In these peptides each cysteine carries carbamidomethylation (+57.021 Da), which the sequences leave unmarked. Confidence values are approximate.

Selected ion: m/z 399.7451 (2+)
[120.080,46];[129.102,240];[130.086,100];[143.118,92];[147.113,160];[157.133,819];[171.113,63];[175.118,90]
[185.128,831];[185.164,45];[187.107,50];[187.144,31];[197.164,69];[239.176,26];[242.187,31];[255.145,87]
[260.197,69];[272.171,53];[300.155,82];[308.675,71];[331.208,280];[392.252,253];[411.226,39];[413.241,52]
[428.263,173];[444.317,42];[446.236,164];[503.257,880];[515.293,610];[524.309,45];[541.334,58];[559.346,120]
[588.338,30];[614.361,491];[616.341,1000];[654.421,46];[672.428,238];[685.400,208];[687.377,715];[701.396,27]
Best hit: LAVSGVPR
P(correct): 0.99
Modifications: none
Chemical formula: C35H63N11O10
Intensity explained: 39%
Backbone bonds with an ion: 6 of 7
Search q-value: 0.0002
Measured neutral mass: 797.476 Da
Labelled peaks: 157.13 (a2); 175.12 (y1); 185.13 (b2); 255.15 (y2-NH3); 272.17 (y2); 428.26 (y4); 515.29 (y5); 614.36 (y6); 685.40 (y7)

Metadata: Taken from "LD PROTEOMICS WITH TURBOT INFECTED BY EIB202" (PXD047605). The sample is from Scophthalmus maximus. Sample details: material: liver lipid droplets; time: 48 hours post-injection; treatment: PBS injection (control). Digest: trypsin. Fragmentation: HCD; instrument: Q Exactive HF.